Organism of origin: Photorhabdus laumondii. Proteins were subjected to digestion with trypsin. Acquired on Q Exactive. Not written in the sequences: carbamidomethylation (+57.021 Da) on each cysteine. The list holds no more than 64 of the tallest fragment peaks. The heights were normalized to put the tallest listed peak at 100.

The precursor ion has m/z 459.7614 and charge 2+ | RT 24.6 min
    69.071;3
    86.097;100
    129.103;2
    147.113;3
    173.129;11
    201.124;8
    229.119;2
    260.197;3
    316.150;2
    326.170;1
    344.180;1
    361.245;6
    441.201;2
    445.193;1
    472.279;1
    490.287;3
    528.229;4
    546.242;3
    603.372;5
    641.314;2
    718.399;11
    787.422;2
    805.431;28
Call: ISDIETLK
Confidence: confident, 99%
Mods: none; Elemental formula: C40H71N9O15; Mass error: +1.4 ppm; Intensity explained: 94%; Backbone bonds with an ion: 7 of 7; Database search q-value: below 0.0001; Taxon: Photorhabdus laumondii; Precursor neutral mass: 917.508 Da; Residues the ladder does not order: none
Peak annotations: 86.097 [Imm-L/I], 129.103 [y1-H2O], 147.113 [y1], 173.129 [a2], 201.124 [b2], 229.119 [DI internal], 260.197 [y2], 316.150 [b3], 326.170 [IET-H2O internal], 344.180 [IET internal], 361.245 [y3], 445.193 [SDIE internal], 472.279 [y4-H2O], 490.287 [y4], 603.372 [y5], 641.314 [b6-H2O], 718.399 [y6], 787.422 [y7-H2O], 805.431 [y7]